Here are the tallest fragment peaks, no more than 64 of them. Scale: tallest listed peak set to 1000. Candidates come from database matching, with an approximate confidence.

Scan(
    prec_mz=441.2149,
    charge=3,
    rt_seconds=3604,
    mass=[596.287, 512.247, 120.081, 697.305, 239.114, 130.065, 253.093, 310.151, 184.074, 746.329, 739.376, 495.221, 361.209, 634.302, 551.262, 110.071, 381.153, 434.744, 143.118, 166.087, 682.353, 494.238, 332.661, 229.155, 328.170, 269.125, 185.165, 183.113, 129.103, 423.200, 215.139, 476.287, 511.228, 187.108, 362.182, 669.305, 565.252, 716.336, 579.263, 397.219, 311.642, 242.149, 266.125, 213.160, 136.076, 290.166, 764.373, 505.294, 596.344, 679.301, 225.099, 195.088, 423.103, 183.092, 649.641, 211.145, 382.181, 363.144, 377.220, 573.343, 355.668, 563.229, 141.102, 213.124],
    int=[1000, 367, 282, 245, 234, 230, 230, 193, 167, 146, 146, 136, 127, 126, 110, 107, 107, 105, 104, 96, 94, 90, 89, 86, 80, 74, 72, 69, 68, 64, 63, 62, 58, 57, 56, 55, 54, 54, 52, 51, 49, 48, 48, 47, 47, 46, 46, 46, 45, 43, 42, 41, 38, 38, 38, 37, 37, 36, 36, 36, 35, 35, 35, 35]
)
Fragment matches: 110.07 is immonium H, 239.11 is b2, 242.15 is y2-H2O, 310.15 is b3, 311.64 is b6-H2O²⁺, 381.15 is int. DHQ, 397.22 is y3, 423.20 is int. GLDH, 494.24 is y4-H2O, 495.22 is y4-NH3, 512.25 is y4, 565.25 is b5-H2O, 679.30 is b7-H2O, 682.35 is y6, 697.31 is b7, 739.38 is y7
Matches:
1. THAWSGGLDHQL | confident
Mods: none | Elemental formula: C58H84N18O18 | Calculated monoisotopic mass: 1320.6211 Da | Mass error: +1.3 ppm | Bond coverage: 7 of 11 | Protein match: Mitotic checkpoint protein BUB3 (BUB3, O43684) | Neutral mass: 1320.623 Da | Order not shown by the fragments: T1-H2, W4-S5, H10-L12

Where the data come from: organism=Homo sapiens. Enzyme field: none; sample not digested. Analysis was carried out on Orbitrap Ascend.